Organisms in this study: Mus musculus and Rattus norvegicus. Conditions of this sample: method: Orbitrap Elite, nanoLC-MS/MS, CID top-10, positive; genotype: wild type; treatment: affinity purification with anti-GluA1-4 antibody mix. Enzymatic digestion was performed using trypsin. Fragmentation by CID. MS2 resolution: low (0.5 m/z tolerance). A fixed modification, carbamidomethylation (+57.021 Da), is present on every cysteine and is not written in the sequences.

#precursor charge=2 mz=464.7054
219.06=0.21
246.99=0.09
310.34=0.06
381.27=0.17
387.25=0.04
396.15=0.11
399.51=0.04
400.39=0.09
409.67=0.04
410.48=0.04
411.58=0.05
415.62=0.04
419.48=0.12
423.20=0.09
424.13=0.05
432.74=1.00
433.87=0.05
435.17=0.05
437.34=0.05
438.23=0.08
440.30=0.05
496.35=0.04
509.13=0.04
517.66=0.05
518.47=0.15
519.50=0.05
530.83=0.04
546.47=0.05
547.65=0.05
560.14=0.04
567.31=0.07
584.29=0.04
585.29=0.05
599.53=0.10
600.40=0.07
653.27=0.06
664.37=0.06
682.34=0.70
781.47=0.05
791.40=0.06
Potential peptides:
#1 M[+15.9949]VS[+27.9949]ADAYK | 90%
Modifications: oxidation on M1 and formylation on S3 | Error: -4.9 ppm | Explained intensity: 34% | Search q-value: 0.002
Peak annotations:
219.06=0.21 (a2)
246.99=0.09 (b2)
310.34=0.06 (y2)
381.27=0.17 (y3)
387.25=0.04 (?)
396.15=0.11 (?)
399.51=0.04 (?)
400.39=0.09 (?)
409.67=0.04 (?)
410.48=0.04 (?)
411.58=0.05 (?)
415.62=0.04 (?)
419.48=0.12 (?)
423.20=0.09 (?)
424.13=0.05 (?)
432.74=1.00 (?)
433.87=0.05 (?)
435.17=0.05 (?)
437.34=0.05 (?)
438.23=0.08 (?)
440.30=0.05 (?)
496.35=0.04 (y4)
509.13=0.04 (?)
517.66=0.05 (?)
518.47=0.15 (?)
519.50=0.05 (?)
530.83=0.04 (?)
546.47=0.05 (?)
547.65=0.05 (?)
560.14=0.04 (?)
567.31=0.07 (y5)
584.29=0.04 (?)
585.29=0.05 (?)
599.53=0.10 (?)
600.40=0.07 (?)
653.27=0.06 (?)
664.37=0.06 (y6-H2O)
682.34=0.70 (y6)
781.47=0.05 (y7)
791.40=0.06 (?)